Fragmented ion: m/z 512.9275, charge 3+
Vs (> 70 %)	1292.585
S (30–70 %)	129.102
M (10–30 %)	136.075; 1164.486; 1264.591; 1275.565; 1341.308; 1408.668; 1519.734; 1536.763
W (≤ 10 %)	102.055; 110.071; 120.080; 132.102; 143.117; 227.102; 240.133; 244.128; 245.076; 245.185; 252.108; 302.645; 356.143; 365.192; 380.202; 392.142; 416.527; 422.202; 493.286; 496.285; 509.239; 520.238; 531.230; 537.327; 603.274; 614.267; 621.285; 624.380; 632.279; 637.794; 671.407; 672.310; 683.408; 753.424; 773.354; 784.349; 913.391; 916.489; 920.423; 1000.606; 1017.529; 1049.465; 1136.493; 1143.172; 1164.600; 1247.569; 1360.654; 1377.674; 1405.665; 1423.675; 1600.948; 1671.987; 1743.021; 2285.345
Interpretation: KDEFTYEKGGHII (almost certain)
Modified residues: none
Chemical formula: C70H105N17O22
Matched intensity: 61%
Bond coverage: 10 of 12
Organism: Bos taurus
Precursor neutral mass: 1535.761 Da
Residues whose order the peaks leave open: G9-H11
Ions assigned: 102.055 = immonium E, 110.071 = immonium H, 120.080 = immonium F, 132.102 = y1, 136.075 = immonium Y, 227.102 = b2-NH3, 244.128 = b2, 245.076 = int(DE), 245.185 = y2, 252.108 = b4-NH3++, 356.143 = b3-NH3, 365.192 = int(GGHI), 380.202 = int(KGGH), 392.142 = int(DEF), 496.285 = y5, 520.238 = b4, 603.274 = b5-H2O, 621.285 = b5, 624.380 = y6, 637.794 = b11-H2O++, 753.424 = y7, 784.349 = b6, 913.391 = b7, 916.489 = y8, 1017.529 = y9, 1164.600 = y10, 1264.591 = a11, 1275.565 = b11-NH3, 1292.585 = b11, 1377.674 = a12, 1405.665 = b12, 1408.668 = y12, 1536.763 = parent

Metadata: Biological source: Bos taurus. The workflow contained no protease digestion step.